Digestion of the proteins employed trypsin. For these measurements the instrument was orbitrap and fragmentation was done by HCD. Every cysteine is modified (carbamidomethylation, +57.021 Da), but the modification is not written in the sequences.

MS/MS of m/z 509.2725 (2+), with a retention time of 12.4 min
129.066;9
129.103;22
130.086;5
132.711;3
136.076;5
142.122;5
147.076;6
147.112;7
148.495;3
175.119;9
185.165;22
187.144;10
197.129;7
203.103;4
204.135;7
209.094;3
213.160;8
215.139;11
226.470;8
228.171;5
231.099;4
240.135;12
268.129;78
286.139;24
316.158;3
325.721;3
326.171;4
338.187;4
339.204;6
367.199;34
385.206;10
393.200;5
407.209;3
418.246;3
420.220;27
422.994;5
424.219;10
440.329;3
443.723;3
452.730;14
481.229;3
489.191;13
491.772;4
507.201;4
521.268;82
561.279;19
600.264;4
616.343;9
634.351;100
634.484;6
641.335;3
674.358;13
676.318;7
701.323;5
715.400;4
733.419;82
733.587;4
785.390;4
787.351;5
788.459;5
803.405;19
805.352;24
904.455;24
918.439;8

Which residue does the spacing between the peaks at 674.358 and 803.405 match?
It works out to 129.047, which fits glutamate (E) (residue mass 129.043).

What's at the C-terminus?
K, lysine.

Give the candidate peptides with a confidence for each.
#1 ITEIHGYGK	99%

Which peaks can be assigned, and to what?
129.103 is y1-H2O; 130.086 is y1-NH3; 136.076 is imm Y; 147.112 is y1; 187.144 is a2; 197.129 is b2-H2O; 204.135 is y2; 215.139 is b2; 326.171 is b6++; 367.199 is y3; 393.200 is y7-H2O++; 424.219 is y4; 443.723 is y8-H2O++; 452.730 is y8++; 561.279 is y5; 674.358 is y6; 785.390 is y7-H2O; 803.405 is y7; 904.455 is y8

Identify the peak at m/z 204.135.
m/z 204.135, ion y2, the last 2 residues (GK), charge 1+.